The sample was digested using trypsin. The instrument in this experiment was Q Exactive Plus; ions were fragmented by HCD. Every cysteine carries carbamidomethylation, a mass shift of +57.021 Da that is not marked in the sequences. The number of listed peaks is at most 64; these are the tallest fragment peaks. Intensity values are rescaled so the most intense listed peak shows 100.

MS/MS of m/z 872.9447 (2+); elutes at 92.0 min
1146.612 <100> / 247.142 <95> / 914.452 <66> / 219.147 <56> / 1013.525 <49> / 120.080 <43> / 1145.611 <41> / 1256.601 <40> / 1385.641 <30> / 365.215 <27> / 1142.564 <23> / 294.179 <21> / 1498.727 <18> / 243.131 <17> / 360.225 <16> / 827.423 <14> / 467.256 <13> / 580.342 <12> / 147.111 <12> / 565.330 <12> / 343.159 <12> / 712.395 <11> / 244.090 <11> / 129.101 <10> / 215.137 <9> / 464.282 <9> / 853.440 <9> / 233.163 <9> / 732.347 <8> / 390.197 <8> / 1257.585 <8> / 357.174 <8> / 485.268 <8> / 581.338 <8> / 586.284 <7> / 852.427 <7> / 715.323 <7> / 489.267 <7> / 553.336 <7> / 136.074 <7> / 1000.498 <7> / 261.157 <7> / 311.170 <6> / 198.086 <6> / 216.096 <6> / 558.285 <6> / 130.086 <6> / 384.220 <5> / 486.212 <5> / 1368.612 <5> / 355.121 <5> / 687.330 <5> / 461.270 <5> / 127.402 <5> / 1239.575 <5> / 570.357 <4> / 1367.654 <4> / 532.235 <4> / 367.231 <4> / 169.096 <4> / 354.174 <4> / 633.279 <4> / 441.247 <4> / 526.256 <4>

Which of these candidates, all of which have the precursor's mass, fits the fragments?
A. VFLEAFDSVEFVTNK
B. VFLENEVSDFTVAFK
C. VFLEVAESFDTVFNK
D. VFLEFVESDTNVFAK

Choice B, VFLENEVSDFTVAFK.

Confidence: 99%
Fragment assignments: 120.08 = Imm-F, 129.10 = y1-H2O, 130.09 = y1-NH3, 147.11 = y1, 215.14 = internal LE-CO, 216.10 = internal EN-CO, 219.15 = a2, 233.16 = internal FL-CO, 243.13 = internal LE, 244.09 = internal EN, 247.14 = b2, 261.16 = internal FL, 294.18 = y2, 343.16 = internal NEV, 357.17 = internal LEN, 360.23 = b3, 365.22 = y3, 390.20 = internal FLE, 461.27 = a4, 464.28 = y4, 486.21 = internal LENE, 489.27 = b4, 565.33 = y5, 586.28 = b5-NH3, 712.40 = y6, 715.32 = b6-NH3, 732.35 = b6, 827.42 = y7, 914.45 = y8, 1013.53 = y9, 1142.56 = y10, 1239.58 = y11-NH3, 1256.60 = y11, 1368.61 = y12-NH3, 1385.64 = y12, 1498.73 = y13